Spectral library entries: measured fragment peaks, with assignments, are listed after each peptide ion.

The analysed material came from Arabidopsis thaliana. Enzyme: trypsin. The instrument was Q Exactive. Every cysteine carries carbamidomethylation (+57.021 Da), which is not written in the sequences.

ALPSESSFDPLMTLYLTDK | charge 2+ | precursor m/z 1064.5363
```
363.184:0.088 y3
401.161:0.083
425.223:0.041
438.242:0.042
462.275:0.061
476.275:0.056 y4
488.197:0.043 int(PSESS)
492.051:0.031
512.293:0.057
538.305:0.034
639.334:0.094 y5
687.324:0.035
732.293:0.055
750.297:0.289
752.432:0.046 y6
828.677:0.041
834.412:0.050
853.469:0.151 y7
860.957:0.040
923.931:0.041 y16++
963.961:0.115 y17-NH3++
972.472:0.299 y17++
984.506:0.123 y8
1040.521:0.079
1097.603:0.047 y9
1121.271:0.059
1163.558:0.063
1194.648:1.000 y10
1309.686:0.369 y11
1456.740:0.337 y12
1543.790:0.368 y13
1630.815:0.513 y14
1652.798:0.115 b15
1943.932:0.295 y17
```
Chance of being right: 0.99

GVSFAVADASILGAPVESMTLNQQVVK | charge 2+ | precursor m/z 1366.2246
```
444.223:0.055 b5-H2O
462.244:0.036
515.272:0.020
533.272:0.029
561.303:0.022 b6
587.333:0.021
601.375:0.028 y5
610.315:0.023
632.339:0.028 b7
644.341:0.023
715.421:0.034 y6
730.374:0.021
740.363:0.020
747.381:0.022 b8
788.344:0.020
818.407:0.031 b9
828.492:0.032 y7
844.433:0.030
850.252:0.020
887.433:0.043 b10-H2O
905.446:0.022 b10
929.537:0.036 y8
982.486:0.022
1000.506:0.063 b11-H2O
1060.588:0.038 y9
1119.594:0.027
1128.556:0.027
1147.612:0.087 y10
1221.591:0.152
1259.685:0.033 b14
1285.585:0.306
1454.735:0.043
1472.786:1.000 y13
1543.814:0.183 y14
1600.844:0.900 y15
1713.931:0.693 y16
1985.107:0.198 y19
2100.104:0.190 y20
2171.146:0.210 y21
```
Chance of being right: 0.99